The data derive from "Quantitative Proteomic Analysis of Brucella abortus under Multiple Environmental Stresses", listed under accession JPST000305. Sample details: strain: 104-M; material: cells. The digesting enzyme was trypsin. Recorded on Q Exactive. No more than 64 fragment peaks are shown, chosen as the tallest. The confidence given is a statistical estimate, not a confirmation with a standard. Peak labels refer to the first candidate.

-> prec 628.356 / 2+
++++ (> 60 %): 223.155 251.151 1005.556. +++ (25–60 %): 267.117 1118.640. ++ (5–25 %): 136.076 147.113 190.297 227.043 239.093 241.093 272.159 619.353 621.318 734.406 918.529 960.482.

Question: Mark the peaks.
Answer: y1 147.113, y6 621.318, y7 734.406, y9 918.529, y10 1005.556, y11 1118.640, b2 251.151, a2 223.155, parent-H2O^2+ 619.353, internal LSA 272.159

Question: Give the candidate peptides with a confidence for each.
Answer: HLSALLSQTGTK
Match probability: 0.99

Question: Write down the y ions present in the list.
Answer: y1, y6, y7, y9, y10 and y11.

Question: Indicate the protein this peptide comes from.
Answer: TIGR02453 family protein (BruAb1_1414, Q57C90), residues 87 to 98.

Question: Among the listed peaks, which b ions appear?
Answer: b2.

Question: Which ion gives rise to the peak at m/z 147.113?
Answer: The peak at m/z 147.113 is assigned to y1, which represents the last residue (K), charge 1+.